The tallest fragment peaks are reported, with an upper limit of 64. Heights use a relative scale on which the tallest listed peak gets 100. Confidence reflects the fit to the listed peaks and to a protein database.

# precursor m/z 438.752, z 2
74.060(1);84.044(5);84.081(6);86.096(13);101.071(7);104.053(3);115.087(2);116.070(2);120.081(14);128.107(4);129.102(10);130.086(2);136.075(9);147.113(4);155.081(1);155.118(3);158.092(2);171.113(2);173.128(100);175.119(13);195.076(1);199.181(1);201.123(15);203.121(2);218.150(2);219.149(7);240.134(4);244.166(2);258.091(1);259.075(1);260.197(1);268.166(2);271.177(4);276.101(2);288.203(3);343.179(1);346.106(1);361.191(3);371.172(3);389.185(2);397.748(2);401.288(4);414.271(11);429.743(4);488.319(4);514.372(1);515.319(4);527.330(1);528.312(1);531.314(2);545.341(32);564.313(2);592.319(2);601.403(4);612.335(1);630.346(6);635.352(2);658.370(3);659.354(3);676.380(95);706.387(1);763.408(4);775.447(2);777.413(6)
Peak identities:
- 175.119: y1
- 288.203: y2
- 401.288: y3
- 488.319: y4
- 545.341: y5
- 676.380: y6
- 775.447: y7
- 201.123: b2
- 389.185: b4
- 158.092: y1-NH3
- 271.177: y2-NH3
- 527.330: y5-H2O
- 528.312: y5-NH3
- 658.370: y6-H2O
- 659.354: y6-NH3
- 371.172: b4-H2O
- 74.060: a1
- 173.128: a2
- 361.191: a4
- 429.743: precursor-H2O^2+
- 258.091: internal MGS-H2O
- 276.101: internal MGS
- 86.096: immonium L/I
- 104.053: immonium M
Best hit: TVMGSIIR (confident)
Molecular formula: C37H69N11O11S | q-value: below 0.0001 | Measured neutral mass: 875.489 Da
Probable co-eluting peptide: LGAAFIER, charge 2, m/z 438.75; its peaks: b2 171.113, y4 564.313, y5 635.352, y6 706.387, y7 763.408

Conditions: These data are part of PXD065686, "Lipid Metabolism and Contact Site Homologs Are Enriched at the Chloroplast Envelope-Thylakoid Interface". Source organism: Lathyrus oleraceus. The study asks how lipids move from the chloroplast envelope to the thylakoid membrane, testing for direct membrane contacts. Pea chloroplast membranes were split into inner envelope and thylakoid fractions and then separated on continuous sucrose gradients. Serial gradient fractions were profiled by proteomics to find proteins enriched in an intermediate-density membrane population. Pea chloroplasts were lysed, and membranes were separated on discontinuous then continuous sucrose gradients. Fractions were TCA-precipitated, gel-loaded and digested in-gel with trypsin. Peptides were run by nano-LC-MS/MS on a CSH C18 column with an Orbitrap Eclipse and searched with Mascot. Sample conditions: material: chloroplast membrane fraction; extract: sucrose gradient membrane fraction, in-gel tryptic digest. The sample was digested using trypsin. These spectra were measured on Orbitrap Eclipse.